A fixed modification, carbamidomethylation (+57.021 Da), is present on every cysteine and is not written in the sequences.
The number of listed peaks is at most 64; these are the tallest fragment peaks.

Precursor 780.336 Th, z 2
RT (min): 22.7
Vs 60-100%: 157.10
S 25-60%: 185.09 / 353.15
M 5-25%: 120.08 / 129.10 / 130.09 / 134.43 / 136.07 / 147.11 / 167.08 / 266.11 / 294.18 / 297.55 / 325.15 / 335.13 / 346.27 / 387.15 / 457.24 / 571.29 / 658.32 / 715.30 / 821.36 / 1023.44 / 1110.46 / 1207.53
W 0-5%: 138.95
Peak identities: {"147.11": "y1 +K", "294.18": "y2 +F", "457.24": "y3 +Y", "571.29": "y4 +N", "658.32": "y5 +S", "1023.44": "y8 +SDY", "1207.53": "y10 +PS", "266.11": "b3 +(pyro)-QGP", "353.15": "b4 +S", "129.10": "y1-H2O", "130.09": "y1-NH3", "335.13": "b4-H2O", "325.15": "a4", "157.10": "int. PS-CO", "167.08": "int. PS-H2O", "185.09": "int. PS", "387.15": "int. PSSD", "120.08": "imm(F)", "136.07": "imm(Y)"}
Proposed peptides:
#1 (pyro)-QGPSPSSDYSNYFK (very high, 99%)
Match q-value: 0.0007; Measured neutral mass: 1558.657 Da

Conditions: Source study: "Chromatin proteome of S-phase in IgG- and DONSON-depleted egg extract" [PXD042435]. Taxonomy: Xenopus laevis. Recorded for this sample: material: egg extract replicating chromatin; fraction: band 09. The peptides result from digestion with trypsin. The mass spectrometer was Orbitrap Fusion Lumos.